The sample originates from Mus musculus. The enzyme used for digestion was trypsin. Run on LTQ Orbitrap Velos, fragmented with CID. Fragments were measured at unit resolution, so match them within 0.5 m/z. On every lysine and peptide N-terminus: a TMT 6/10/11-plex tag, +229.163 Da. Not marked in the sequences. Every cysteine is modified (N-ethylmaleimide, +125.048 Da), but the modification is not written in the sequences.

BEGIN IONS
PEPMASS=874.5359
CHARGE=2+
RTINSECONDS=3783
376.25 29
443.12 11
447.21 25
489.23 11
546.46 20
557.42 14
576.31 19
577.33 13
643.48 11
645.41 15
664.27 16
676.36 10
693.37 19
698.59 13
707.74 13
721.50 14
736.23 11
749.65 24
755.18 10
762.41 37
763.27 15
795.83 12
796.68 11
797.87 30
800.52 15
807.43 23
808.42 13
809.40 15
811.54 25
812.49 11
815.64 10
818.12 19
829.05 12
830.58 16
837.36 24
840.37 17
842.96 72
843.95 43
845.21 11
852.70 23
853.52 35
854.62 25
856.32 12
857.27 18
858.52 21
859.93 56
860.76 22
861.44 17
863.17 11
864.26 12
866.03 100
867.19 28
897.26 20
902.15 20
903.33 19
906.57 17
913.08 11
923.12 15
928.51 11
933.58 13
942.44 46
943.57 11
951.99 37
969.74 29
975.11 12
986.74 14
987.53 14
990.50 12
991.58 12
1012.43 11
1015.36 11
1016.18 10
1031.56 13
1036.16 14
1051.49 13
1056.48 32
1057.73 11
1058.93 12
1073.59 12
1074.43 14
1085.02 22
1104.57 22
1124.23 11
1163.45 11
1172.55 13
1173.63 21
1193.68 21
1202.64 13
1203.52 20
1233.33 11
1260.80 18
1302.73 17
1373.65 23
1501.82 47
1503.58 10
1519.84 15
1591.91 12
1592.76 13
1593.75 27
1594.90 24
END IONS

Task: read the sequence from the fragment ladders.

The precursor, m/z 874.5359 with charge state 2+, has neutral mass 1747.057 Da.

Stepping through the y ions from the C-terminus, beginning from water plus a proton (19.018):
y1 376.25: +357.23 = K(+229.16)
y2 447.21: +70.96 = A
y3 546.46: +99.25 = V
y4 645.41: +98.95 = V
y ion 986.74: +341.33 = tentatively C(+125.05) + L/I, order unknown
y ion 1073.59: +86.85 = S
y ion 1172.55: +98.96 = V
MH+ exceeds the last y ion by 575.51, corresponding to a stretch that the mass alone does not identify

b ladder as read from the N-terminus, with a proton (1.007) as the base:
b ion 489.23: +488.22 = tentatively M + Q, after taking off the terminal +229.16, order unknown
b ion 576.31: +87.08 = S
b ion 762.41: +186.10 = tentatively W, or A + D, or E + G, or S + V, order unknown
b ion 990.50: +228.09 = a stretch that the mass alone does not identify
b ion 1202.64: +212.14 = tentatively D + P, or L/I + V, order unknown
Whole peptide (MH+, less water) minus the last b ion: 527.41 = a stretch that the mass alone does not identify

Between the cleavages of b 990.50 and y 645.41, by the precursor mass: 113.16 = L/I

Result: <gap 488.22>SVS<gap 228.09>LVVAK, incomplete where a mass is shown. L = Leu or Ile.

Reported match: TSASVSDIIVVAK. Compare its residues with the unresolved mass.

- [+229.1629]-TSA: calculated 488.280, observed 488.22
- DI: calculated 228.111, observed 228.09
Whole peptide: calculated 1747.050 Da, measured 1747.057.

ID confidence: very strong
Peak labels: 376.25 y1, 447.21 y2, 546.46 y3, 645.41 y4, 986.74 y7, 1073.59 y8, 1172.55 y9, 489.23 b3, 576.31 b4, 762.41 b6, 990.50 b8, 1202.64 b10, 763.27 b6 iso1